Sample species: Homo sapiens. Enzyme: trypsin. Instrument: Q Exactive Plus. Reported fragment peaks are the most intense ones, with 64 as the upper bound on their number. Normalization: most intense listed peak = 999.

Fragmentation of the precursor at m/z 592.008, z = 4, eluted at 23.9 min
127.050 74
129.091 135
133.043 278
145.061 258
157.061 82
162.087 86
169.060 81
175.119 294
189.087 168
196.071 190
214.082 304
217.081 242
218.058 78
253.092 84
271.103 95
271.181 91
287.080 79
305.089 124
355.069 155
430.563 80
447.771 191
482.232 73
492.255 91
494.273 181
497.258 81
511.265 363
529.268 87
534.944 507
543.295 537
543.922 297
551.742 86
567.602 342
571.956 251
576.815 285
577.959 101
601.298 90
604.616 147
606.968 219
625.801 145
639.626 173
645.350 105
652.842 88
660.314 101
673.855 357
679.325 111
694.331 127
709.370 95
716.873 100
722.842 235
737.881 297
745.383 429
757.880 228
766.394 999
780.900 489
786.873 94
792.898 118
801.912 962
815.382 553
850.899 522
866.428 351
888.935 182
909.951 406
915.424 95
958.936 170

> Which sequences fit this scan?
* GSSGC(cam)SEAGGAGHEEGRAS(ph)PLRR 0.99

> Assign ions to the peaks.
b2-H2O 127.050; imm(C(cam)) 133.043; b2 145.061; y1 175.119; int(SE-CO) 189.087; b3-H2O 214.082; int(SE) 217.081; int(GC(cam)) 218.058; b4-H2O 271.103; y4 2+ 271.181; int(SGC(cam)-H2O) 287.080; int(SGC(cam)) 305.089; y8-H3PO4 2+ 447.771; y12 3+ 482.232; y15 3+ 543.922; y16 3+ 567.602; y10-H3PO4 2+ 576.815; y10 2+ 625.801; y18 3+ 639.626; y12-H3PO4 2+ 673.855; y11 2+ 694.331; y13-H3PO4 2+ 709.370; y12 2+ 722.842; y14-H3PO4 2+ 737.881; y15-H3PO4 2+ 766.394; y14 2+ 786.873; y16-H3PO4 2+ 801.912; y15 2+ 815.382; y16 2+ 850.899; y17-H3PO4 2+ 866.428; y18-H3PO4 2+ 909.951; y17 2+ 915.424; y18 2+ 958.936